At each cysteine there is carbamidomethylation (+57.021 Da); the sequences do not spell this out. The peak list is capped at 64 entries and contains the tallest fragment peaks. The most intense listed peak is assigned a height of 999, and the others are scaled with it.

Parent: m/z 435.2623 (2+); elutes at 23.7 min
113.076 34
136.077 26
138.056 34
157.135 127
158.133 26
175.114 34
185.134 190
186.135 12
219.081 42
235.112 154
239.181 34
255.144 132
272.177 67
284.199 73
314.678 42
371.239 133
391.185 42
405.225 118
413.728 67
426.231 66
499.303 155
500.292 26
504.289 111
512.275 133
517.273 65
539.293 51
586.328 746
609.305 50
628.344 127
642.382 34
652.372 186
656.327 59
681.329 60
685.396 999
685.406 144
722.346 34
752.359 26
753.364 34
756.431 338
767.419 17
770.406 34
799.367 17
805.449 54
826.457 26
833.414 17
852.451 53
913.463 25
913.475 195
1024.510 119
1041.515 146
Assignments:
mz,ion
371.24,y3 +VPR
499.30,y4 +Q
586.33,y5 +S
685.40,y6 +V
756.43,y7 +A
284.20,b3 +LAV
255.14,y2-NH3
157.14,a2
Suggested sequence: LAVSQVPR [99%]
PTMs: none
Formula: C38H68N12O11
Theoretical neutral mass: 868.5131 Da
Error: -3.5 ppm
Share of listed intensity explained: 49%
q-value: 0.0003
Stretches of unproven order: V6-R8

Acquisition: Proteins were digested with trypsin.